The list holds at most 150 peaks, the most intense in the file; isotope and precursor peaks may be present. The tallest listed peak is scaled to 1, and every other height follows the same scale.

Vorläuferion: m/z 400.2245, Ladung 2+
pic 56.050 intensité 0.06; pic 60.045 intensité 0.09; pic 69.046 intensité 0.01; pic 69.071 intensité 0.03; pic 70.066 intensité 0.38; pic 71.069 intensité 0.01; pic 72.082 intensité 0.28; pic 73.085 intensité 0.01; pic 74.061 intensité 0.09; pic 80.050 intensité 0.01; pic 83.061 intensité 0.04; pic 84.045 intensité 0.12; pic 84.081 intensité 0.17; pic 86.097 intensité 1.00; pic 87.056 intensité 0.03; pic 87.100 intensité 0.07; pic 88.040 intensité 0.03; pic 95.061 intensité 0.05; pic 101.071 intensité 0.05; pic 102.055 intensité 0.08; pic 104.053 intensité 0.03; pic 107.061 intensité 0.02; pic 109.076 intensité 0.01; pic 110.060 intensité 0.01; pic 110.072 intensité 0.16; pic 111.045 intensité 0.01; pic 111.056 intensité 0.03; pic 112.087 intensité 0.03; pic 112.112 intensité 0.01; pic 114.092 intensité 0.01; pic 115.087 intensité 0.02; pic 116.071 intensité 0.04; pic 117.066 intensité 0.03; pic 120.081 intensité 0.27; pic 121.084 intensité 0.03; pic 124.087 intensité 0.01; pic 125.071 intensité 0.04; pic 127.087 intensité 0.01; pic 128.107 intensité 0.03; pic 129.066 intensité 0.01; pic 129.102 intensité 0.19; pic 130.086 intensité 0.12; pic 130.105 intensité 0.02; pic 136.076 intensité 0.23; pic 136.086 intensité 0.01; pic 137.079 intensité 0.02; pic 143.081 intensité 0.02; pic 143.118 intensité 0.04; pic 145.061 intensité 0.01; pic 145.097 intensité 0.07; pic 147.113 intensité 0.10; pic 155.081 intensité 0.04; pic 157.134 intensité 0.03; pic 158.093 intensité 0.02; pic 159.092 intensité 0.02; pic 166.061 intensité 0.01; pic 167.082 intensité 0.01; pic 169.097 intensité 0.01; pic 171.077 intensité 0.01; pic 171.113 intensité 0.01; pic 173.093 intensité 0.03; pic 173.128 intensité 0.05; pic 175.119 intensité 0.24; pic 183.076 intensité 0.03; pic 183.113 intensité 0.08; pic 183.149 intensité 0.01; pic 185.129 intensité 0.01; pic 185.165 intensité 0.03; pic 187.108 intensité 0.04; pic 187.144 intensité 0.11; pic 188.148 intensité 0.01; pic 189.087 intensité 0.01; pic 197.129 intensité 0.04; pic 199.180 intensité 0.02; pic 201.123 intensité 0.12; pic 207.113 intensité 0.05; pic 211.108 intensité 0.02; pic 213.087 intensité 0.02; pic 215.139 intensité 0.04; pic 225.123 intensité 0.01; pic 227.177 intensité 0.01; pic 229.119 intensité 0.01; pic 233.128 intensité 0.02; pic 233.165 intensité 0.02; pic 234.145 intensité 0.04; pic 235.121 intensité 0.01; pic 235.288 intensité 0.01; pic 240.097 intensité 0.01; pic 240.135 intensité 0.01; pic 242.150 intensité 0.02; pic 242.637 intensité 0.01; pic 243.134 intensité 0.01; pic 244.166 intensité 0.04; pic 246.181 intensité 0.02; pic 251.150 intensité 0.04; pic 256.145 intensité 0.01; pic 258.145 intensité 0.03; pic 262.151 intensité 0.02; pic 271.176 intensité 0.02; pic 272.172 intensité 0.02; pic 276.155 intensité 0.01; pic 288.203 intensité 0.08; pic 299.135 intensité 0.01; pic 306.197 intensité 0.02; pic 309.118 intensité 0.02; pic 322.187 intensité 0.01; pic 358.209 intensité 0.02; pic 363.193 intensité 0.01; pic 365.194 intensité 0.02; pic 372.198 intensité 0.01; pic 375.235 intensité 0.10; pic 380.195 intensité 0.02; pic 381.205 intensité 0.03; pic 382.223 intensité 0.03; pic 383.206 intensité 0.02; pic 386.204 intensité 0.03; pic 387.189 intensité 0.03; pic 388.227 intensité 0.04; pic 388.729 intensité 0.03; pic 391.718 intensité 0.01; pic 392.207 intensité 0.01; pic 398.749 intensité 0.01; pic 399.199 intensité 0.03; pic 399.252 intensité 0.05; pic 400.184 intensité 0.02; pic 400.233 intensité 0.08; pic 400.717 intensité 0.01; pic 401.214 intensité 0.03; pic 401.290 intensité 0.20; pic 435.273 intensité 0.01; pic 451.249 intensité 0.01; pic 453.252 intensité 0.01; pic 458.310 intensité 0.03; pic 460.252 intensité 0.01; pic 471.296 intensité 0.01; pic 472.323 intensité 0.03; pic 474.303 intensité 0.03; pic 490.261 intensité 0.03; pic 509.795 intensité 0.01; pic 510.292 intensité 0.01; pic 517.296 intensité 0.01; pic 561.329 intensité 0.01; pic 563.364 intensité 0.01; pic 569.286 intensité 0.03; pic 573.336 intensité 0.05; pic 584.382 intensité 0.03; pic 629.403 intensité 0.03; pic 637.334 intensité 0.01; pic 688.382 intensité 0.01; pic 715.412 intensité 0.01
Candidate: THSVSLR
Match probability: 30%
Other candidates: THSVSIR 30%; SHSLSIR 30%
Peak annotations under the best match: [(175.12, "y1"), (288.20, "y2"), (375.24, "y3"), (474.30, "y4"), (561.33, "y5"), (158.09, "y1-NH3"), (271.18, "y2-NH3"), (358.21, "y3-NH3"), (272.17, "y5-H2O^2+"), (74.06, "a1"), (391.72, "parent-NH3^2+"), (60.05, "immonium S"), (72.08, "immonium V"), (86.10, "immonium L/I"), (110.07, "immonium H"), (112.09, "immonium R-NH3"), (73.09, "immonium V isotope"), (87.10, "immonium L/I isotope")]

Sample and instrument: The study covers Homo sapiens and Mus musculus. Sample conditions: strain: hiPSC-derived induced neurons; material: induced neurons; time: 3 weeks; extract: postsynaptic density fraction. Enzyme used for proteolysis: trypsin. Instrument = Q Exactive; fragmentation = HCD.